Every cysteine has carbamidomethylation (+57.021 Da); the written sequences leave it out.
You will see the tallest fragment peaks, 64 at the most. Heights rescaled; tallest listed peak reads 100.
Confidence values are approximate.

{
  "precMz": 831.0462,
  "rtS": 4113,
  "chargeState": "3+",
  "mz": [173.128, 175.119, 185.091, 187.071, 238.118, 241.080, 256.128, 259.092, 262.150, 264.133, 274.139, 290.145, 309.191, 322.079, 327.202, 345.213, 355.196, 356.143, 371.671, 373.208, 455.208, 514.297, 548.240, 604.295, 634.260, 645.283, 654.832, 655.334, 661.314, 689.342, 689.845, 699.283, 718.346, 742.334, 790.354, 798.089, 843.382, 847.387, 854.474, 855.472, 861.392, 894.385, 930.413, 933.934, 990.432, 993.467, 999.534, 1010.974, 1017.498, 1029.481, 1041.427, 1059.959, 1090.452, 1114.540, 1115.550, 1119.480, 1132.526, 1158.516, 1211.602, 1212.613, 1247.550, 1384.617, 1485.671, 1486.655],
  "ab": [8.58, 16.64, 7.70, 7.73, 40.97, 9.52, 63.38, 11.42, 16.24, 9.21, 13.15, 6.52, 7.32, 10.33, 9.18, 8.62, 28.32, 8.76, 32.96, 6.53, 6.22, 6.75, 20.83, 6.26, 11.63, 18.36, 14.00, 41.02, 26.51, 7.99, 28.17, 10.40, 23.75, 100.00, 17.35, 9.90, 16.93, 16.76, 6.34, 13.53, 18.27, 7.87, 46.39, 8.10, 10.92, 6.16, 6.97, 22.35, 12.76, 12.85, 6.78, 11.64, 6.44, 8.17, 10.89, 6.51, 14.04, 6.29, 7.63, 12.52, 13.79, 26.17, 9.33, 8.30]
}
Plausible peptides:
1. ATTVPGS(ph)PSKTPEEVSTPPEEDR (confidence 75%)
2. ATTVPGSPS(ph)KTPEEVSTPPEEDR (confidence 15%)
3. ATTVPGSPSKT(ph)PEEVSTPPEEDR (confidence 10%)
Positional isomers that this scan does not fully resolve.
Annotation, assuming the first: 175.119 = y1, 290.145 = y2, 645.283 = y5, 742.334 = y6, 371.671 = y6^2+, 843.382 = y7, 930.413 = y8, 1029.481 = y9, 1158.516 = y10, 1384.617 = y12, 1485.671 = y13, 1059.959 = y19^2+, 274.139 = b3, 373.208 = b4, 933.934 = y17-98^2+, 1010.974 = y19-98^2+, 256.128 = b3-18, 355.196 = b4-18, 345.213 = a4, 185.091 = int. PS, 309.191 = int. KTP-18, 322.079 = int. PGS(ph), 327.202 = int. KTP, 356.143 = int. PEE, 455.208 = int. PEEV, 634.260 = int. PGS(ph)PSK
Looks chimeric with: EEEGKEEEVGEEEEAEGGEEAAK [z=3] - 259.092 = b2, 604.295 = y6, 661.314 = y7, 790.354 = y8, 861.392 = y9, 990.432 = y10, 1119.480 = y11

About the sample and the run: Organisms in this study: Macaca mulatta and Rattus norvegicus. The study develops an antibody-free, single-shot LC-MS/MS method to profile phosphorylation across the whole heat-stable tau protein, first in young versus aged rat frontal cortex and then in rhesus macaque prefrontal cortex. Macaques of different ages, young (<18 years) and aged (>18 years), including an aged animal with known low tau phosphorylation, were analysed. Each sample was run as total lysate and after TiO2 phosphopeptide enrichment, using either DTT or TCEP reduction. Sample conditions: material: dorsolateral prefrontal cortex; time: 15.5 years of age; age group: young; extract: heat-stable fraction, TiO2 phosphopeptide enrichment. Proteolysis: trypsin. The instrument in this experiment was Q Exactive.